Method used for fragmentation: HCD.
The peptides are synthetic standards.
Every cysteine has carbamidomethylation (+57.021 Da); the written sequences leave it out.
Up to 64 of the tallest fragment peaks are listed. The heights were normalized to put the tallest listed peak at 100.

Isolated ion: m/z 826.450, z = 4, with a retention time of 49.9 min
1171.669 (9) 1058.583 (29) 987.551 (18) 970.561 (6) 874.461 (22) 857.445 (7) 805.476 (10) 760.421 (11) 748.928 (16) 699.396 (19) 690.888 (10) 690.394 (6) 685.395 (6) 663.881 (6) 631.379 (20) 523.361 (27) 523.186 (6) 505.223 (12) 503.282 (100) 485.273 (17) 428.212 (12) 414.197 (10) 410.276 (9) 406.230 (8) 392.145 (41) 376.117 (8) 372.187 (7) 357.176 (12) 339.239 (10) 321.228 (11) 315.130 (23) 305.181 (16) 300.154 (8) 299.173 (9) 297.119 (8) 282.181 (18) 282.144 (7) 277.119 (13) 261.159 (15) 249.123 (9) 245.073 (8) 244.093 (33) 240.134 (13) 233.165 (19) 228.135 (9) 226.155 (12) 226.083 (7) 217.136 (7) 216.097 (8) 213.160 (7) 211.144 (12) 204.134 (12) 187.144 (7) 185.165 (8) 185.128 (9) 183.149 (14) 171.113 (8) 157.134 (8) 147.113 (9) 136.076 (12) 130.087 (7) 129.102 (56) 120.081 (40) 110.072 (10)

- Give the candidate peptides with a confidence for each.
  KPLALKMSTINEAVLFEDMIALNEKPTTGK
Reliability: firm, 99%

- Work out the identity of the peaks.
  immonium F at 120.081 | y1-H2O+ at 129.102 | y1-NH3+ at 130.087 | y1+ at 147.113 | internal-LA-CO at 157.134 | internal-AV at 171.113 | internal-PL-CO at 183.149 | internal-LA at 185.128 | internal-VL-CO at 185.165 | y2+ at 204.134 | internal-PL at 211.144 | internal-VL at 213.160 | internal-NE-CO at 216.097 | internal-NE-H2O at 226.083 | b2+ at 226.155 | internal-IN at 228.135 | internal-LF-CO at 233.165 | internal-NE at 244.093 | internal-FE-CO at 249.123 | internal-LF at 261.159 | internal-FE at 277.119 | internal-EAV-H2O at 282.144 | internal-PLA at 282.181 | internal-NEA-H2O at 297.119 | internal-ALN at 299.173 | internal-EAV at 300.154 | y3+ at 305.181 | internal-NEA at 315.130 | b3-H2O+ at 321.228 | b3+ at 339.239 | internal-INE at 357.176 | internal-NEK at 372.187 | internal-EDM at 376.117 | internal-FED at 392.145 | y4+ at 406.230 | b4+ at 410.276 | internal-NEAV at 414.197 | internal-INEA at 428.212 | y5-H2O+ at 485.273 | y5+ at 503.282 | internal-FEDM at 523.186 | b5+ at 523.361 | y6+ at 631.379 | b12++ at 663.881 | b13-H2O++ at 690.394 | b13-NH3++ at 690.888 | b13++ at 699.396 | b14++ at 748.928 | y7+ at 760.421 | b15++ at 805.476 | y8-NH3+ at 857.445 | y8+ at 874.461 | y9+ at 987.551 | y10+ at 1058.583 | y11+ at 1171.669

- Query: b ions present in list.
  b2, b3, b4, b5, b12, b13, b14 and b15.

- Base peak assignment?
  m/z 503.282 corresponds to y5+, i.e. the last 5 residues (PTTGK), charge 1+.

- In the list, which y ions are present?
  y1, y2, y3, y4, y5, y6, y7, y8, y9, y10 and y11.